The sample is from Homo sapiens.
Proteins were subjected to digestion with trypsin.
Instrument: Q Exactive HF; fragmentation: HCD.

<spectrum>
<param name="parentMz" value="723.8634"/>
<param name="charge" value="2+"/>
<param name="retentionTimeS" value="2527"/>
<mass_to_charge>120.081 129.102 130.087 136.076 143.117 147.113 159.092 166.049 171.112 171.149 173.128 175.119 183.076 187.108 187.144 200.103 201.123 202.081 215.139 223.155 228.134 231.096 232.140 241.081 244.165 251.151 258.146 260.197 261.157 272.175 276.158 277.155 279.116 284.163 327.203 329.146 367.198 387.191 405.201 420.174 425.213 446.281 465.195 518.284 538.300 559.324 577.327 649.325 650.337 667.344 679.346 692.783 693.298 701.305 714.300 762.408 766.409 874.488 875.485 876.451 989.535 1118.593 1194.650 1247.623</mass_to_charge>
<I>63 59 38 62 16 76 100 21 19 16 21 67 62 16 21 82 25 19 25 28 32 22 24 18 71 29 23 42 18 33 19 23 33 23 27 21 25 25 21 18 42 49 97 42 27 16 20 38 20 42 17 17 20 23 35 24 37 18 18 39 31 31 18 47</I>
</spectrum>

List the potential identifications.
AQEELNLMLEEK
Confidence: high

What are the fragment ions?
129.102 [y1-H2O], 130.087 [y1-NH3], 147.113 [y1], 183.076 [b2-NH3], 200.103 [b2], 258.146 [y2-H2O], 276.158 [y2], 329.146 [b3], 387.191 [y3-H2O], 405.201 [y3], 518.284 [y4], 649.325 [y5], 679.346 [y11-H2O 2+], 762.408 [y6], 876.451 [y7], 989.535 [y8], 1247.623 [y10]

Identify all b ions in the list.
b2 and b3.

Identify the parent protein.
Dynamin-binding protein (DNMBP, Q6XZF7), residues 711 to 722.

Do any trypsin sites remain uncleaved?
Zero.

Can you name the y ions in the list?
y1, y2, y3, y4, y5, y6, y7, y8 and y10.